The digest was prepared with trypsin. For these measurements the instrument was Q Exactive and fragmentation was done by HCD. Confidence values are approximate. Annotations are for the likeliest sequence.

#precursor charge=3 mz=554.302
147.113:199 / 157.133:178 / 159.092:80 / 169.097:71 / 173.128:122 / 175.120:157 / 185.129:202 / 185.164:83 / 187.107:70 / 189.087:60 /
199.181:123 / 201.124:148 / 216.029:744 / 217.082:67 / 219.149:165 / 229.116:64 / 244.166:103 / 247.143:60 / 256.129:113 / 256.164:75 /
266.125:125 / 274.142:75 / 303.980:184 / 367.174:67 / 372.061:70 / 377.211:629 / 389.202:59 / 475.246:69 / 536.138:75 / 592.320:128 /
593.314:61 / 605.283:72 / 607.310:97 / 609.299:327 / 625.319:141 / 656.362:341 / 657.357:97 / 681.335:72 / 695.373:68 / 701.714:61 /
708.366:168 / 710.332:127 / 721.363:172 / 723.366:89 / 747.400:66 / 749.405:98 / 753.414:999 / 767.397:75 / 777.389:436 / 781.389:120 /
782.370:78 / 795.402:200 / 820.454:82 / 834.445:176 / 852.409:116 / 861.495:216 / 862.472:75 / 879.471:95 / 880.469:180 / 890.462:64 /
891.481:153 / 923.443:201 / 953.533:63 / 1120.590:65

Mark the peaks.
- y1, 147.113
- b2, 266.125
- b3, 367.174
- y7++, 377.211
- b7-H2O++, 389.202
- internal PPDSPL, 607.310
- b5, 609.299
- y6, 656.362
- b6, 708.366
- y7, 753.414
- b7-H2O, 777.389
- b7, 795.402
- y9, 953.533

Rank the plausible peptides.
HQTLEVSLPPDSPLK 0.99